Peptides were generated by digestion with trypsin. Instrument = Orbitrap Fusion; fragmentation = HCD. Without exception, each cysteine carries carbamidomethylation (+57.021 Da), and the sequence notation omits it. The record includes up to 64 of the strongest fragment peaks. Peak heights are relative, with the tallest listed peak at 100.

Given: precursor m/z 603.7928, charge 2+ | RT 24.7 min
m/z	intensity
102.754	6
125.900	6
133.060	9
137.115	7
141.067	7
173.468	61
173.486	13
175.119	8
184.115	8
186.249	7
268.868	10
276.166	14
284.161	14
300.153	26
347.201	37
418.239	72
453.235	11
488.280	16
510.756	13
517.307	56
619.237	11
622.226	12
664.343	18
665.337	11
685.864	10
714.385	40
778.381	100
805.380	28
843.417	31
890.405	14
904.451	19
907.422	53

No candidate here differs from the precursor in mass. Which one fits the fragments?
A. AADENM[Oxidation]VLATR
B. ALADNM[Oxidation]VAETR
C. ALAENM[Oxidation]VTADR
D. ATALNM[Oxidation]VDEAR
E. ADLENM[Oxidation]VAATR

Chosen: E (ADLENM[Oxidation]VAATR). Count the b and y ions that match: 3 for A, 2 for B, 1 for C, 1 for D and 10 for E.

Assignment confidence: confident, 99%
Ion assignments: y1 = 175.119 | y2 = 276.166 | y3 = 347.201 | y4 = 418.239 | y5 = 517.307 | y6 = 664.343 | y7 = 778.381 | y8 = 907.422 | y9 2+ = 510.756 | b3 = 300.153 | y7-CH4SO = 714.385 | y8-NH3 = 890.405